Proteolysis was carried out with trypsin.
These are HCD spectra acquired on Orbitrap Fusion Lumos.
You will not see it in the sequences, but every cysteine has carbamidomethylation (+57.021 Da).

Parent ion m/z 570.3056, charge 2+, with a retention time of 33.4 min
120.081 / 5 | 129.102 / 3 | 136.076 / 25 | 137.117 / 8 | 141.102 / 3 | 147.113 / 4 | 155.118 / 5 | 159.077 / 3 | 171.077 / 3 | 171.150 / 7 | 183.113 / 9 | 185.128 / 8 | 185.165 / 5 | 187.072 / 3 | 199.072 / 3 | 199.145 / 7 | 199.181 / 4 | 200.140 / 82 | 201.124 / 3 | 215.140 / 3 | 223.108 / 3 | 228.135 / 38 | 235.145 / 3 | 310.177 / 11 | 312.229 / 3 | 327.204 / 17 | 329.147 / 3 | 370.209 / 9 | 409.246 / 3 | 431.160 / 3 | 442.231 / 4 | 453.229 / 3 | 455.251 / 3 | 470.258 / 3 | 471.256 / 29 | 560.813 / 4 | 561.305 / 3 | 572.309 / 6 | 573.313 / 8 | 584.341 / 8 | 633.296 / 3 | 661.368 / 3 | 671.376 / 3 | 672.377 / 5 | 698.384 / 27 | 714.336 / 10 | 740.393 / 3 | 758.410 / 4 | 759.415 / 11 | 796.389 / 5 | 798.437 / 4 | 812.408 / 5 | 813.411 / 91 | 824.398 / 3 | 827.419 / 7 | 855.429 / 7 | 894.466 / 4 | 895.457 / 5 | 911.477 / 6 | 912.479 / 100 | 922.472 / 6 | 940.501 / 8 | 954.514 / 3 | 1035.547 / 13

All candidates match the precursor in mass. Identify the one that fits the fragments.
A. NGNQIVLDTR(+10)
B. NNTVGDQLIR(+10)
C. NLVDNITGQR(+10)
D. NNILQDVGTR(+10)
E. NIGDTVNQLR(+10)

NLVDNITGQR(+10), option C.

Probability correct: 99%
Identified fragments:
185.128 → y1
370.209 → y3
471.256 → y4
584.341 → y5
698.384 → y6
813.411 → y7
912.479 → y8
228.135 → b2
327.204 → b3
442.231 → b4
796.389 → y7-NH3
894.466 → y8-H2O
895.457 → y8-NH3
310.177 → b3-NH3
200.140 → a2
561.305 → parent-H2O++
159.077 → internal-TG
215.140 → internal-IT
329.147 → internal-VDN